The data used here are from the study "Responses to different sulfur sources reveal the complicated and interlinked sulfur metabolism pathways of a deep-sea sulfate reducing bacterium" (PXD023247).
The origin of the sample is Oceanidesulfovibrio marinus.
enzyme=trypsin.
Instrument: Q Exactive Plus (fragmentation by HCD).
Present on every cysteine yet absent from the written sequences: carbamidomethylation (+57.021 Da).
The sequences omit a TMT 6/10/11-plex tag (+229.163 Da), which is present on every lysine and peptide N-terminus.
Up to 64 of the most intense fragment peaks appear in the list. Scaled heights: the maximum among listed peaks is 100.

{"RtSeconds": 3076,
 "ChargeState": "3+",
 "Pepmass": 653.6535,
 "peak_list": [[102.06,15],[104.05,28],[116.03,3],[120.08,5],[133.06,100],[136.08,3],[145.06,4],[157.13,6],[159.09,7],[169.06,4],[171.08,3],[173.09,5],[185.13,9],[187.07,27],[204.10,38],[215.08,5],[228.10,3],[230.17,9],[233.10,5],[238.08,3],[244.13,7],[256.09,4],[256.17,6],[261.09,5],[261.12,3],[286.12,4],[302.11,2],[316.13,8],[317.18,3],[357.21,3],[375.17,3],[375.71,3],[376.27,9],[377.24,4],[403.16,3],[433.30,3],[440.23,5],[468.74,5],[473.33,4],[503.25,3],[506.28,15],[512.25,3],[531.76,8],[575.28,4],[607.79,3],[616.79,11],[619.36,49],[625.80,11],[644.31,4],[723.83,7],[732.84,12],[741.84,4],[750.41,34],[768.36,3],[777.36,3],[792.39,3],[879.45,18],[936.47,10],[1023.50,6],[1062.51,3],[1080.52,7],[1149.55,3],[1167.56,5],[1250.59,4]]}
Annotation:
y(1) +N 133.06
y(2) +A 204.10
y(3) +L 317.18
y(8) 792.39
b(1) +F 377.24
b(2) +E 506.28
b(3) +L 619.36
b(4) +M 750.41
b(5) +E 879.45
b(6) +G 936.47
b(7) +S 1023.50
b(8) +G 1080.52
b(9) +S 1167.56
y(1)-17 116.03
y(2)-17 187.07
b(8)-18 1062.51
b(9)-18 1149.55
b(10)-18 1250.59
int GS 145.06
int AL-28 157.13
int TA 173.09
int AL 185.13
int TM-18 215.08
int TM 233.10
int TAA 244.13
int AAL 256.17
int ME 261.09
int TAAL 357.21
int MTAA 375.17
immonium E 102.06
immonium M 104.05
immonium F 120.08
intact tag 230.17
Sequences that fit:
1. FELMEGSGSTMTAALAN - confident
Mods: only the fixed ones
Molecular formula: C80[13C]4H136N19[15N]O29S2
Monoisotopic mass: 1957.9328 Da
Matched intensity: 75%
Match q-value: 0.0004